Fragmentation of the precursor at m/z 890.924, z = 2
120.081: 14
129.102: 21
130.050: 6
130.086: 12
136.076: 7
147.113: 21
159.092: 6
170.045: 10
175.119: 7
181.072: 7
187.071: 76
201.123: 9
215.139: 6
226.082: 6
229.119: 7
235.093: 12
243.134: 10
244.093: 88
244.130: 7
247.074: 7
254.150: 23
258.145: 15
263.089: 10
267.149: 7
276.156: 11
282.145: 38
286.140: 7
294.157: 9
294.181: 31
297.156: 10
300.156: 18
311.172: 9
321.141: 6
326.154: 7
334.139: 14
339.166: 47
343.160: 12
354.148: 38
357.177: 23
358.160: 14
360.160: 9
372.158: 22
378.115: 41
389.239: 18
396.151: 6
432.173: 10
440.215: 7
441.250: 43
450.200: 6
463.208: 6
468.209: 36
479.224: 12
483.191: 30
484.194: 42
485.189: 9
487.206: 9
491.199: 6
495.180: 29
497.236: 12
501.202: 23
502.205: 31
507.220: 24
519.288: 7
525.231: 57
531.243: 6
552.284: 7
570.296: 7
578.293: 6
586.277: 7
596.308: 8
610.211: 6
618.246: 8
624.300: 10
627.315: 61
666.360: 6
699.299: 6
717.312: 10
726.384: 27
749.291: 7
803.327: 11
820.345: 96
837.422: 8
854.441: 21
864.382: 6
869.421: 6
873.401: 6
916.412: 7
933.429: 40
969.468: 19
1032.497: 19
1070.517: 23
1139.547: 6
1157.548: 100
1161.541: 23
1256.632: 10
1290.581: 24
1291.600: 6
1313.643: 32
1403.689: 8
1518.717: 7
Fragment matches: {"147.113": "y1 +K", "294.181": "y2 +F", "441.250": "y3 +F", "570.296": "y4 +E", "627.315": "y5 +G", "726.384": "y6 +V", "854.441": "y7 +Q", "969.468": "y8 +D", "1070.517": "y9 +T", "1157.548": "y10 +S", "1313.643": "y12 +GV", "282.145": "b3 +(pyro)-QGL", "339.166": "b4 +G", "468.209": "b5 +E", "525.231": "b6 +G", "624.300": "b7 +V", "129.102": "y1-H2O", "130.086": "y1-NH3", "552.284": "y4-H2O", "837.422": "y7-NH3", "1139.547": "y10-H2O", "450.200": "b5-H2O", "507.220": "b6-H2O", "254.150": "a3", "311.172": "a4", "440.215": "a5", "497.236": "a6", "596.308": "a7", "226.082": "internal GEG-H2O", "244.093": "internal GEG", "244.130": "internal GVS", "286.140": "internal EGV", "300.156": "internal LGE", "334.139": "internal GEF", "343.160": "internal DQV", "357.177": "internal GLGE", "432.173": "internal STDQ", "120.081": "Imm-F"}
Putative peptide: (pyro)-QGLGEGVSTDQVGEFFK
Estimated confidence: 99%
Modifications: cyclisation to pyroglutamate on the N-terminus
Share of listed intensity explained: 50%
Backbone bonds with an ion: 14 of 16
Protein match: TATA-binding protein-associated factor 2N (TAF15, Q92804)
Location: 239-255
Neutral mass: 1779.833 Da
Order not shown by the fragments: Q1-L3

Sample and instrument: The sample was sourced from Homo sapiens. Conditions of this sample: clinical group: histologically normal; time: adult; material: monocytes; extract: basic reversed-phase peptide fractionation; method: basic reversed-phase fractionation, LTQ Orbitrap Elite; fraction: 12. Fragmentation was done with HCD.